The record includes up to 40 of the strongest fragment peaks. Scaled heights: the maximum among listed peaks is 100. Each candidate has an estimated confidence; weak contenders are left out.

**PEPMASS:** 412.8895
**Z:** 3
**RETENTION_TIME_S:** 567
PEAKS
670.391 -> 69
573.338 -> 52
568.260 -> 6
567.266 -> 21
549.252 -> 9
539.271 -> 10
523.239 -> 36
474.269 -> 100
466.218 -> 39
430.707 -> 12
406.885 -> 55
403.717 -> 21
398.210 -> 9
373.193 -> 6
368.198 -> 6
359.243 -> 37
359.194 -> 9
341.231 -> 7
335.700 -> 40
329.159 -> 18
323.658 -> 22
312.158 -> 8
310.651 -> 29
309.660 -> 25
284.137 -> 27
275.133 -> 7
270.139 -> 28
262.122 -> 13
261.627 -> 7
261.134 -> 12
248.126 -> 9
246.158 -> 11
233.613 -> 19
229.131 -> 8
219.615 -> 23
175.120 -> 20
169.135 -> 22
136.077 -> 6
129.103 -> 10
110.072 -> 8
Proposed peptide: GDRHTPVDIAR
Chance of being right: 99%
Elemental formula: C51H85N19O17 | Precursor error: +7.7 ppm | Share of listed intensity explained: 69% | Bonds covered: 8 of 10 | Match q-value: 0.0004 | Protein match: Signal recognition particle protein (ffh, A0A1M6KU80) | Protein positions: 154-164 | Neutral mass: 1235.647 Da
Fragment assignments: 110.072 imm H, 175.120 y(1), 229.131 y(2)-NH3, 233.613 b(4)++, 246.158 y(2), 275.133 b(5)-H2O++, 284.137 b(5)++, 312.158 internal PVD, 323.658 b(6)-H2O++, 329.159 b(3), 335.700 y(6)++, 341.231 y(3)-H2O, 359.243 y(3), 373.193 b(7)-H2O++, 406.885 p-H2O+++, 430.707 b(8)-H2O++, 466.218 b(4), 474.269 y(4), 539.271 a(5), 549.252 b(5)-H2O, 567.266 b(5), 573.338 y(5), 670.391 y(6)

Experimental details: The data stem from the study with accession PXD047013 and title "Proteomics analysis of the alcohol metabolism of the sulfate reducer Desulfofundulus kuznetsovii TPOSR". Species: Desulfofundulus sp. TPOSR. Experimental condition: strain: TPOSR (DSM 110707); genome: GCF_011393055.1; material: cells; time: mid-exponential phase. Protein digestion was performed with trypsin. Mass spectrometer Orbitrap Exploris 480, fragmentation HCD.